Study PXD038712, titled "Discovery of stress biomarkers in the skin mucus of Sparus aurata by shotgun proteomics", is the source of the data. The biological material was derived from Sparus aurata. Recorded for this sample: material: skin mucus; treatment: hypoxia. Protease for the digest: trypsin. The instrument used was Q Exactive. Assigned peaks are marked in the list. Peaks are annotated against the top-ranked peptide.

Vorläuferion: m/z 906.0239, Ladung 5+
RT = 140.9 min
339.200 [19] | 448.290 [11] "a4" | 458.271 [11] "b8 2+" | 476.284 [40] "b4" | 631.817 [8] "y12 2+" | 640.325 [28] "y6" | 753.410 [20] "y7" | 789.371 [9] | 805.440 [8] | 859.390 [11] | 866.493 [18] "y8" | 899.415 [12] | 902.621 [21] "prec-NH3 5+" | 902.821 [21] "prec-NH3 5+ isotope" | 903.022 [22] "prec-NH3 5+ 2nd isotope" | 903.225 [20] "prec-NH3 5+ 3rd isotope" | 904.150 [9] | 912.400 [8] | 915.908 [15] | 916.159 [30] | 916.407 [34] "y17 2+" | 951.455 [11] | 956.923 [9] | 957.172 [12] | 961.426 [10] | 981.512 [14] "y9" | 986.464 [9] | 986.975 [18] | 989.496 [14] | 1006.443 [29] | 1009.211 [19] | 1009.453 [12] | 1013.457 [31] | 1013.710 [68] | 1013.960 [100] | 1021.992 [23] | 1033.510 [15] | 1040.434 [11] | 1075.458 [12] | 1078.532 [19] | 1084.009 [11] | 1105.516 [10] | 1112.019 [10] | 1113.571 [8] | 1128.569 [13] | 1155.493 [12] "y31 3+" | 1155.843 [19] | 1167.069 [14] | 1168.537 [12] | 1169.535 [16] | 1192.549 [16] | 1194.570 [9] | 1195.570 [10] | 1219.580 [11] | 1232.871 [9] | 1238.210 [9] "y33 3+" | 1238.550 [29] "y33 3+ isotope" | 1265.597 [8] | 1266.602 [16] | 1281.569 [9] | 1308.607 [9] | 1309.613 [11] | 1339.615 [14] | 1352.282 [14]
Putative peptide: KFTVPLQTFC[Carbamidomethyl]SSDLDRPLKVDC[Carbamidomethyl]SDHDSDGSHDLIGSFTTK, possible